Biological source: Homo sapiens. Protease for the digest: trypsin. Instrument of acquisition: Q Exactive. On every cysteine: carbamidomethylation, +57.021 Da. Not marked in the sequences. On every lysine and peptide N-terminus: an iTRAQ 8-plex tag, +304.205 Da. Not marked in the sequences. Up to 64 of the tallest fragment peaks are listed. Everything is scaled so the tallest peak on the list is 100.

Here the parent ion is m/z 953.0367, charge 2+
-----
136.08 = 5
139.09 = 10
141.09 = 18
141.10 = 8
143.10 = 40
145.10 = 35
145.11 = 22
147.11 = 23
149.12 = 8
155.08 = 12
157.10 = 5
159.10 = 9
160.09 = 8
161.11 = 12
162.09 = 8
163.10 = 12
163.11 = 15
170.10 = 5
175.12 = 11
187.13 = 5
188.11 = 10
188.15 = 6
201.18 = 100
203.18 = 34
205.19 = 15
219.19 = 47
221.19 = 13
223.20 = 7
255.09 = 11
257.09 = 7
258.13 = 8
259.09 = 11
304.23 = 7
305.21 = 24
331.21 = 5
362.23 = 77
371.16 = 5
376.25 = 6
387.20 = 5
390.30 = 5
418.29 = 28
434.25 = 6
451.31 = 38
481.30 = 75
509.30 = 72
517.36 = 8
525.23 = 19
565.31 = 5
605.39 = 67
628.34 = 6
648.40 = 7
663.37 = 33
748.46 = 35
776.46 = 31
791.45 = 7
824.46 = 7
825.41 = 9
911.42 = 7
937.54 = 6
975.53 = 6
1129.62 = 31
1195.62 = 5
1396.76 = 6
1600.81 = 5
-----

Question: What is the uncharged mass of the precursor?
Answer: The m/z less the proton mass (1.00728), all multiplied by 2, is 1904.059 Da.

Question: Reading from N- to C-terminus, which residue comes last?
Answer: The residue is lysine (K).

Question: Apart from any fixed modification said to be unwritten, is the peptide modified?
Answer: No.

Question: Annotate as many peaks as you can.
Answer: 362.23 [b1]; 481.30 [a2]; 509.30 [b2]; 605.39 [y3]; 451.31 [y1]; 748.46 [a5]; 663.37 [b4]; 1129.62 [y9]; 776.46 [b5]; 305.21 [intact tag]; 525.23 [int PGPSGE]; 791.45 [y5]; 1396.76 [y12]; 975.53 [y7]; 565.31 [y9++]

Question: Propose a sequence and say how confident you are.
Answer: GFPGLPGPSGEPGK
How sure: 99%